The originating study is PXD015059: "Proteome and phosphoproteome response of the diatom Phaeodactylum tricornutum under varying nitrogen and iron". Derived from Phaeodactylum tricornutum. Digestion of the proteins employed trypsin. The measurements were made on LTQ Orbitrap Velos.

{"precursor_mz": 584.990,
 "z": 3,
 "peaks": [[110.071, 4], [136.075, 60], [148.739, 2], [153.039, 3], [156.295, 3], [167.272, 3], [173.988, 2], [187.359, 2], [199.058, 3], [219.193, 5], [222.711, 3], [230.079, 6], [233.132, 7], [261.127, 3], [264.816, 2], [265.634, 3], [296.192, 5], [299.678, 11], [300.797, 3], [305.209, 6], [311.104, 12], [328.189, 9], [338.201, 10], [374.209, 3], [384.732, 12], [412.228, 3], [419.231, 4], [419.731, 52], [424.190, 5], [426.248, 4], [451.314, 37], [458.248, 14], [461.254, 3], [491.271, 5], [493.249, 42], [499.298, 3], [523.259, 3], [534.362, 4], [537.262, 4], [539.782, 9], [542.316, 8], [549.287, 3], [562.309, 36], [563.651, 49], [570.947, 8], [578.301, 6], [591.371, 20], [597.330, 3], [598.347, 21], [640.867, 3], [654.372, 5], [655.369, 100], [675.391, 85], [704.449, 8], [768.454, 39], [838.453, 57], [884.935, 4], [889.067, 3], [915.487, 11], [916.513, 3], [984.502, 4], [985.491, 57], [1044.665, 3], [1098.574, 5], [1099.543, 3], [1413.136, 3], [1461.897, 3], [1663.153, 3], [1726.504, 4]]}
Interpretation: [iTRAQ8plex]-DAALYM[Oxidation]IGM[Oxidation]K[iTRAQ8plex]
Estimated probability: 0.90
Modified residues: an iTRAQ 8-plex tag on the N-terminus, oxidation on M6, oxidation on M9 and an iTRAQ 8-plex tag on K10
Matched intensity: 73%
Protein: Annexin (PHATR_44109, B5Y5D4)
Location: 246-255
Neutral mass: 1751.948 Da
What each peak is:
immonium Y	136.08
int M[Oxidation]I-CO	233.13
int M[Oxidation]I	261.13
y(3)-CH4SO++	296.19
y(2)++	299.68
intact tag	305.21
int YM[Oxidation]	311.10
y(3)++	328.19
y(4)++	384.73
int LYM[Oxidation]	424.19
y(5)-CH4SO++	426.25
y(1)+	451.31
y(5)++	458.25
b(2)+	491.27
y(6)++	539.78
b(3)+	562.31
precursor-CH4SO+++	563.65
y(3)-CH4SO+	591.37
y(2)+	598.35
y(3)+	655.37
b(4)+	675.39
y(4)+	768.45
b(5)+	838.45
y(5)+	915.49
b(6)+	985.49
b(7)+	1098.57